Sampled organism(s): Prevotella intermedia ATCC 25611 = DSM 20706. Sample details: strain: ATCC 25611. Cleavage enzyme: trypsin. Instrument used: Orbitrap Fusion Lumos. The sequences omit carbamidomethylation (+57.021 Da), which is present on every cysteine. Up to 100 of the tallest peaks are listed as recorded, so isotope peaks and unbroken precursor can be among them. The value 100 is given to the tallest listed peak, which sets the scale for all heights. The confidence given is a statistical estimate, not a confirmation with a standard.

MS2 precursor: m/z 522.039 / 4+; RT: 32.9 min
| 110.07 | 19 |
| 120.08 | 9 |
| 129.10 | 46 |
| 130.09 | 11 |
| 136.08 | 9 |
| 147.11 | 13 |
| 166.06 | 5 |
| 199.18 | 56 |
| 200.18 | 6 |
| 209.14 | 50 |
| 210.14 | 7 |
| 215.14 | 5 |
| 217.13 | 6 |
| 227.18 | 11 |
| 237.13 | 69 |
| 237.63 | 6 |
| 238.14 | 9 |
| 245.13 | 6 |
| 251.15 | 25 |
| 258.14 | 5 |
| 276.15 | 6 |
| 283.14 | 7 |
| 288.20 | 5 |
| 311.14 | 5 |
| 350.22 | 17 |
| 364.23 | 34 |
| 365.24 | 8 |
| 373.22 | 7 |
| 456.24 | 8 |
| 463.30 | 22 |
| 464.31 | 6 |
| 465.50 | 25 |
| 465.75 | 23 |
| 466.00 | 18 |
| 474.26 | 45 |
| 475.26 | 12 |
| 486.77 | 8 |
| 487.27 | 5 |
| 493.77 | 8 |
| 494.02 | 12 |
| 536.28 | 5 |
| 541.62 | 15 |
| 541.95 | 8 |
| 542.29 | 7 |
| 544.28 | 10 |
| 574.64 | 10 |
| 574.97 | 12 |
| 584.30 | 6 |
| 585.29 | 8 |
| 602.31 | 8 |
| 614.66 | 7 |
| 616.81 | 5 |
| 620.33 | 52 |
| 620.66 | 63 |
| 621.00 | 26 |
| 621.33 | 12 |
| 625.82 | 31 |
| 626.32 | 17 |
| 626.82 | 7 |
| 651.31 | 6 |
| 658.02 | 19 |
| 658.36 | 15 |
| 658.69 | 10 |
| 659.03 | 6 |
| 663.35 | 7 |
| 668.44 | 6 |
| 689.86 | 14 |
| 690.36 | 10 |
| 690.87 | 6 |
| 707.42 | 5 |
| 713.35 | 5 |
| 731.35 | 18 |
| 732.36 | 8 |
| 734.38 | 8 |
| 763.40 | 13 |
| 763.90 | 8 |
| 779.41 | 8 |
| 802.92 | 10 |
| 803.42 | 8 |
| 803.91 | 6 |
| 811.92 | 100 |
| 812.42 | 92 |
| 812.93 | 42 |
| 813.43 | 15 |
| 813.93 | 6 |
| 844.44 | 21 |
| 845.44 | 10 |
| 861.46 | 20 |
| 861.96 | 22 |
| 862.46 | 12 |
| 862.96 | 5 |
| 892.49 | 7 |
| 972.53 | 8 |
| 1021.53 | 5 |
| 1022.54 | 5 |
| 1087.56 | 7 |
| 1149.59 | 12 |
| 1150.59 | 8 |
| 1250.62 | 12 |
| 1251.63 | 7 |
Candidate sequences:
1. LLHVPFKYDKLEQPTEK: 99%
Matched intensity: 94% | Bonds covered: 15 of 16 | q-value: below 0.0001 | Observed mass: 2084.127 Da
Interpreted peaks: 110.07 H immonium; 120.08 F immonium; 129.10 y1-H2O; 130.09 y1-NH3; 136.08 Y immonium; 147.11 y1; 199.18 a2; 200.18 a2+i; 209.14 HV-CO internal; 210.14 HV-CO internal+i; 217.13 PF-CO internal; 227.18 b2; 237.13 HV internal; 237.63 y4(2+); 238.14 HV internal+i; 245.13 PF internal; 251.15 LH internal; 258.14 y2-H2O; 276.15 y2; 350.22 LHV internal; 364.23 b3; 365.24 b3+i; 373.22 PFK internal; 456.24 y4-H2O; 463.30 b4; 464.31 b4+i; 465.50 y15(4+); 465.75 y15(4+)+i; 466.00 y15(4+)+2i; 474.26 y4; 475.26 y4+i; 486.77 y8(2+); 487.27 y8(2+)+i; 493.77 y16(4+); 494.02 y16(4+)+i; 536.28 PFKY internal; 541.62 y13(3+); 541.95 y13(3+)+i; 542.29 y13(3+)+2i; 544.28 y9(2+); 574.64 y14(3+); 574.97 y14(3+)+i; 584.30 y5-H2O; 585.29 y5-NH3; 602.31 y5; 616.81 y10-H2O(2+); 620.33 y15(3+); 620.66 y15(3+)+i; 621.00 y15(3+)+2i; 621.33 y15(3+)+3i; 625.82 y10(2+); 626.32 y10(2+)+i; 626.82 y10(2+)+2i; 651.31 PFKYD internal; 658.02 y16(3+); 658.36 y16(3+)+i; 658.69 y16(3+)+2i; 659.03 y16(3+)+3i; 689.86 y11(2+); 690.36 y11(2+)+i; 690.87 y11(2+)+2i; 707.42 b6; 713.35 y6-H2O; 731.35 y6; 732.36 y6+i; 763.40 y12(2+); 763.90 y12(2+)+i; 779.41 PFKYDK internal; 802.92 y13-H2O(2+); 803.42 y13-H2O(2+)+i; 803.91 y13-H2O(2+)+2i; 811.92 y13(2+); 812.42 y13(2+)+i; 812.93 y13(2+)+2i; 813.43 y13(2+)+3i; 844.44 y7; 845.44 y7+i; 861.46 y14(2+); 861.96 y14(2+)+i; 862.46 y14(2+)+2i; 862.96 y14(2+)+3i; 972.53 y8; 1087.56 y9; 1250.62 y10; 1251.63 y10+i